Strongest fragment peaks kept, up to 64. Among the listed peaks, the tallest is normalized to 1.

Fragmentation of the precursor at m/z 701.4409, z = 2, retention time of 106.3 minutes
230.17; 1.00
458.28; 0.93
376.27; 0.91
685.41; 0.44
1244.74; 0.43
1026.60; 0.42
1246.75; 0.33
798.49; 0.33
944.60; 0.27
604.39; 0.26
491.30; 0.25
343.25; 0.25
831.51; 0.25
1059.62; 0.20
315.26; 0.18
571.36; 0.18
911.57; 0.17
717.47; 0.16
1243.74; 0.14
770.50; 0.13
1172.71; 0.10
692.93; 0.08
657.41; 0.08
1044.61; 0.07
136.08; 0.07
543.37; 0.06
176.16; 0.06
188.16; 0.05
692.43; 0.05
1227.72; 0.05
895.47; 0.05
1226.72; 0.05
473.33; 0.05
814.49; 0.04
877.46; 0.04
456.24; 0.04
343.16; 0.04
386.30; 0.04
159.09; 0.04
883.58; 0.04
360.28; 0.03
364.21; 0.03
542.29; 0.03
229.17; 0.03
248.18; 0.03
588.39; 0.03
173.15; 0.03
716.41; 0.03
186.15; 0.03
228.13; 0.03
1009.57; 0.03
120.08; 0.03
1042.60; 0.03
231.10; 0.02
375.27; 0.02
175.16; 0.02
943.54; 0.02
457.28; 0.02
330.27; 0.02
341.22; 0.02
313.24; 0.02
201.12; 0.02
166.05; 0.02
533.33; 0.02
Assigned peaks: [(376.27, "y1"), (491.30, "y2"), (604.39, "y3"), (717.47, "y4"), (831.51, "y5"), (944.60, "y6"), (1059.62, "y7"), (343.25, "b1"), (458.28, "b2"), (571.36, "b3"), (685.41, "b4"), (798.49, "b5"), (911.57, "b6"), (1026.60, "b7"), (814.49, "y5-17"), (1042.60, "y7-17"), (1009.57, "b7-17"), (315.26, "a1"), (543.37, "a3"), (657.41, "a4"), (770.50, "a5"), (883.58, "a6"), (692.43, "precursor-18^2"), (692.93, "precursor-17^2"), (228.13, "internal IN"), (341.22, "internal INL"), (343.16, "internal DIN"), (456.24, "internal DINL"), (230.17, "intact tag")]
Sequence: (+229.16)-LDINLLDK(+229.16) 99%
Mods: a TMT 6/10/11-plex tag on the N-terminus and a TMT 6/10/11-plex tag on K8
Molecular formula: C58[13C]8H114N12[15N]2O18
Monoisotopic mass: 1400.8645 Da
Precursor mass error: +2.0 ppm
Intensity explained: 77%
Cleavages seen: 7 of 7
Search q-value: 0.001
Order not fixed by the main ion series: none

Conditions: Sample species: Drosophila melanogaster. The study asks how the skeletal muscle proteome of Drosophila changes with age, as part of work on the ubiquitin-conjugating enzyme UBE2D/eff in proteostasis. Thoraces from young (1-week) and old (8-week) male w1118 flies (5 biological replicates each) were TMT-labelled, pooled and fractionated, so every run holds all samples. Sample details: run type: fraction series; strain: w1118; material: thorax (skeletal muscle), male; mixed conditions: age 1 week and 8 weeks; fraction: 1. The peptides result from digestion with trypsin. Mass spectrometer Orbitrap Fusion, fragmentation HCD.